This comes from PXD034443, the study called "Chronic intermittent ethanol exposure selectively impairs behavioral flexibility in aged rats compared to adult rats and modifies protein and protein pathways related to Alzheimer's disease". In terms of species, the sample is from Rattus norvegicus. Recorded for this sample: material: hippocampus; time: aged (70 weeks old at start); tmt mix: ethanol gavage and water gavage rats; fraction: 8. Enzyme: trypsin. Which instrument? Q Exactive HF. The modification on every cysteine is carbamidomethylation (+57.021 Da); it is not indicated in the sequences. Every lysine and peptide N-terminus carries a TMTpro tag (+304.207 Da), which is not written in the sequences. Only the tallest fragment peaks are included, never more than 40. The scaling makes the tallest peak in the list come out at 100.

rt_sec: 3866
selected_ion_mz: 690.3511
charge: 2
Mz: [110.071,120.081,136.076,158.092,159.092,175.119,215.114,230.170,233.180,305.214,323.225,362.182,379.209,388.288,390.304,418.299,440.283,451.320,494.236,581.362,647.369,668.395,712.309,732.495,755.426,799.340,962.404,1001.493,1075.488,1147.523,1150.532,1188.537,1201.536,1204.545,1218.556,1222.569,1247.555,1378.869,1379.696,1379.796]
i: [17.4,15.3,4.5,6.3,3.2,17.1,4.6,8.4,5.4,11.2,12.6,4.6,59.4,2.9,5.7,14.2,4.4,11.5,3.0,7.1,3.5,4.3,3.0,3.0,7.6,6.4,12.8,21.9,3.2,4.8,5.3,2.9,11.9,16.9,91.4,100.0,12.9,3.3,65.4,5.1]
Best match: LYSSMDFGR
Posterior probability: 99%
Chemical formula: C55[13C]7H95N13[15N]2O18S
Monoisotopic mass: 1378.6876 Da
Error: +0.1 ppm
Matched intensity: 45%
Bonds covered: 7 of 8
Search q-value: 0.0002
Source protein: VPS10 domain-containing receptor SorCS3 (Sorcs3, D4A2I9)
Protein positions: 316-324
Organism: Rattus norvegicus
Neutral mass: 1378.688 Da
Order taken from the database: F7-G8
Peak annotations: immonium F = 120.081; immonium Y = 136.076; y1-NH3 = 158.092; y1 = 175.119; y2-NH3 = 215.114; intact tag = 305.214; y3-NH3 = 362.182; y3 = 379.209; a1 = 390.304; b1 = 418.299; y4 = 494.236; b2 = 581.362; b3 = 668.395; y6 = 712.309; b4 = 755.426; y7 = 799.340; y8 = 962.404; b6 = 1001.493; parent = 1379.696